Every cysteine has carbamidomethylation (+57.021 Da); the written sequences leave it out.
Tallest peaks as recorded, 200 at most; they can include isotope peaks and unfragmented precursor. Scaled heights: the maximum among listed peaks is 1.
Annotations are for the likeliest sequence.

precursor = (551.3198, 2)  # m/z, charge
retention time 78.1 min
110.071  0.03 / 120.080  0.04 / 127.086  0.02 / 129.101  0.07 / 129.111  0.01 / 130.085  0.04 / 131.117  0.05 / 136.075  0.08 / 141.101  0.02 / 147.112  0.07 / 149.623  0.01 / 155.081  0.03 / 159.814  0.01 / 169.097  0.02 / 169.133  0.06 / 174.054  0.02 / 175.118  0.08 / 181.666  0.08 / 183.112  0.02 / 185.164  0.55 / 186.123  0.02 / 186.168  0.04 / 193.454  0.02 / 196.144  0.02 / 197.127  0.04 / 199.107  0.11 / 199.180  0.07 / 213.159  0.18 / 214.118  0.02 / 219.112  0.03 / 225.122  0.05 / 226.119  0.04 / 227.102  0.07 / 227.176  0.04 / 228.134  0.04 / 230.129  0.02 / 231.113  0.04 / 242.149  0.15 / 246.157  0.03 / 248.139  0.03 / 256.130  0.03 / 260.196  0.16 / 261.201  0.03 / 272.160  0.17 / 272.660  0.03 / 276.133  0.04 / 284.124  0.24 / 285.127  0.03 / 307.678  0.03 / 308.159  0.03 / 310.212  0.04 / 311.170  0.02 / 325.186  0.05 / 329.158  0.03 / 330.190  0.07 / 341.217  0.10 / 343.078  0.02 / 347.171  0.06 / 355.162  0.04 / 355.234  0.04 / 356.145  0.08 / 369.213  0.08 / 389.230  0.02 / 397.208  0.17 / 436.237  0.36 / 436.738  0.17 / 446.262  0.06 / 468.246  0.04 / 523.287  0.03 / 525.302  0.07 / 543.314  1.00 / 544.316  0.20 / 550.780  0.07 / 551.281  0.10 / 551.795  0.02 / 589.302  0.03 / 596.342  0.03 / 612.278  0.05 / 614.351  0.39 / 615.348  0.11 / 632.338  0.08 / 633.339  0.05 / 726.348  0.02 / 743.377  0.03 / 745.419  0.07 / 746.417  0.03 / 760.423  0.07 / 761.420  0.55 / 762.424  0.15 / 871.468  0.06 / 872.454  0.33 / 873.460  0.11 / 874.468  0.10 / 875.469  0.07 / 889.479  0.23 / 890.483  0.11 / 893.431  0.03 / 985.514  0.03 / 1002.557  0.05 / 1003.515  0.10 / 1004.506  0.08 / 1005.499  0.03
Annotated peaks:
543.314: y5
761.420: y7
185.164: a2
614.351: y6
436.237: y8-H2O^2
872.454: y8-NH3
284.124: int. PGE
889.479: y8
544.316: y5 isotope
213.159: b2
436.738: y8-H2O^2 isotope
397.208: int. PGEL
272.160: y5^2
260.196: y2
762.424: y7 isotope
242.149: int. LQ
873.460: y8-NH3 isotope
890.483: y8 isotope
874.468: y8-NH3 2nd isotope
341.217: b3
129.101: y1-H2O
147.112: y1
525.302: y5-H2O
875.469: y8-NH3 3rd isotope
871.468: y8-H2O
446.262: y4
347.171: int. QFA
1002.557: y9
120.080: F immonium
355.162: int. APGE
186.168: a2 isotope
226.119: int. APG
130.085: y1-NH3
276.133: int. QF
285.127: int. PGE isotope
155.081: int. PG
307.678: y6^2
272.660: y5^2 isotope
596.342: y6-H2O
219.112: int. FA
248.139: int. QF-CO
261.201: y2 isotope
169.097: int. AP
141.101: int. AP-CO
127.086: int. PG-CO
Proposed peptides:
1) VLQFAPGELK	near certain, 99%
Modified residues: none
Chemical formula: C52H84N12O14
Calculated mass: 1100.6230 Da
Precursor mass error: +1.9 ppm
Matched intensity: 71%
Taxon: Mycobacterium tuberculosis

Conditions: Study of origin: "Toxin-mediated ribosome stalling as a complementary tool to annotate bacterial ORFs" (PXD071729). The origin of the sample is Mycobacterium tuberculosis H37Rv. Protein digestion was performed with trypsin. The peptides were measured on Orbitrap Eclipse.